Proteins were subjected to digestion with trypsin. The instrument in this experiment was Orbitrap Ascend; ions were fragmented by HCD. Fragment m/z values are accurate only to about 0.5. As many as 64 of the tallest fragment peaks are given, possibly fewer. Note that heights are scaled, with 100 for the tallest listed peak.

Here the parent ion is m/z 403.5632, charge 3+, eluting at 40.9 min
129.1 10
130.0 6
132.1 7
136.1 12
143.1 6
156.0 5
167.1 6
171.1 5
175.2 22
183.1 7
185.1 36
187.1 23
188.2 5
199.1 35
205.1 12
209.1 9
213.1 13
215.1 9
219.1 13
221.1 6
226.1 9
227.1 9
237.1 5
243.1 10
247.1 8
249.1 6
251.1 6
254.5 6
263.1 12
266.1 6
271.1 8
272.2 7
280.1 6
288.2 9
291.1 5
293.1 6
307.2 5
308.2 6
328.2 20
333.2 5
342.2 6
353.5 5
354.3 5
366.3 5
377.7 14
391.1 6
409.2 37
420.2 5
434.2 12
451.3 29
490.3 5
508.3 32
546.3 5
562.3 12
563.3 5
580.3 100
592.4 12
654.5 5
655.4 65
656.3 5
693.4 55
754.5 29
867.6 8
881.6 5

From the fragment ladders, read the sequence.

Precursor m/z 403.5632 at 3+ works out to 1207.668 Da neutral mass.

From a start of water plus a proton (19.018), the y ions read from the C-terminal end:
y 185.1: +166.1 = residues not identified by this step
y 409.2: +224.1 = a gap that fits H + S (order open)
y 508.3: +99.1 = V
y 655.4: +147.1 = F
y 754.5: +99.1 = V
y 867.6: +113.1 = L/I
From the final y ion to the full peptide (MH+): 341.1 = residues not identified by this step

We read the b series from the N-terminus, starting from a proton (1.007):
b2 243.1: +242.1 = a gap that fits E + L/I, or K/Q + N (order open)
b3 342.2: +99.1 = V

Reading, N- to C-terminus: (242.1 Da)VLVFV(224.1 Da)(166.1 Da) (unresolved stretches are given as masses). Read L as L or I.

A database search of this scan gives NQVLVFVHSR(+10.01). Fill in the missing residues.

NQ accounts for the 242.1 gap (calc. 242.102).
HS accounts for the 224.1 gap (calc. 224.091).
R(+10.01) accounts for the 166.1 gap (calc. 166.109).
Its calculated mass is 1207.670 Da, and the precursor gives 1207.668.

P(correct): 99%
Identified fragments: 655.4 -> y5+, 409.2 -> y3+, 185.1 -> y1+, 508.3 -> y4+, 754.5 -> y6+, 328.2 -> y5++, 377.7 -> y6++, 205.1 -> y3++, 434.2 -> y7++, 243.1 -> b2+, 226.1 -> b2-NH3+, 215.1 -> a2+, 867.6 -> y7+, 342.2 -> b3+, 167.1 -> y1-H2O+, 490.3 -> y4-H2O+, 656.3 -> y5+ M+1